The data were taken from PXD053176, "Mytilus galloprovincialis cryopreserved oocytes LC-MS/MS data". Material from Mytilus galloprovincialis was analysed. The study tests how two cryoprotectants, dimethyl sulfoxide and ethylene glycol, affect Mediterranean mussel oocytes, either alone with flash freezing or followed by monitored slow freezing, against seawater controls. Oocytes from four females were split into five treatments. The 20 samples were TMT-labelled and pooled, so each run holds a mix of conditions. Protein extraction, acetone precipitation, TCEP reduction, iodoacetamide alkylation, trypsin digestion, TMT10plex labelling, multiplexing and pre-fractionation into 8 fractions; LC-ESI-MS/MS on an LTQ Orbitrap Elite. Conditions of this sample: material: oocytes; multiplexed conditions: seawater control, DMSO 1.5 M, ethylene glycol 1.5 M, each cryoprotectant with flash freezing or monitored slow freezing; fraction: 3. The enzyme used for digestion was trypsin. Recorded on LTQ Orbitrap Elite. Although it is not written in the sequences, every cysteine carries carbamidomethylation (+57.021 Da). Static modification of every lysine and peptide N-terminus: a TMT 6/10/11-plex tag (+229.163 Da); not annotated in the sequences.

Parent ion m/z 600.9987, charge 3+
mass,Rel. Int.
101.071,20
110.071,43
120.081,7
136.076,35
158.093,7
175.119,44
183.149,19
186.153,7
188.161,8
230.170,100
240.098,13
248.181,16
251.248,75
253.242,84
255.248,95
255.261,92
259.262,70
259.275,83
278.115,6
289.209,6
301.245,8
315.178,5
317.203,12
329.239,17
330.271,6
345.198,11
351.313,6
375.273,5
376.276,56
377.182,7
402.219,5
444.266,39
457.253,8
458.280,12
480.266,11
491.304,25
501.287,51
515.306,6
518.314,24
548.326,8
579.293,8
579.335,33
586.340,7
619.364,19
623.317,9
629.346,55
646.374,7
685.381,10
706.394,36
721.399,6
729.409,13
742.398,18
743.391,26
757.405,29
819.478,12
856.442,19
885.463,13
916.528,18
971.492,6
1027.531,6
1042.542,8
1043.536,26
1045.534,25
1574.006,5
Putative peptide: VN(deam)GQQQPLSQDK (almost certain)
Mods: deamidation on N2 | Chemical formula: C71[13C]8H131N19[15N]2O26 | Precursor mass error: -2.2 ppm | Matched intensity: 33% | Bonds covered: 11 of 11 | Source protein: Vitellogenin (MGAL_10B083961, A0A8B6F3S5) | Taxon: Mytilus galloprovincialis | Observed mass: 1799.974 Da | Residues whose order the peaks leave open: none
Peaks accounted for: whole tag at 230.170, y1 at 376.276, b4 at 629.346, b3 at 501.287, b2 at 444.266, y4 at 706.394, b5 at 757.405, y2 at 491.304, immonium Q at 101.071, y3 at 619.364, y6 at 916.528, b1 at 329.239, a5 at 729.409, b6 at 885.463, y5 at 819.478, a1 at 301.245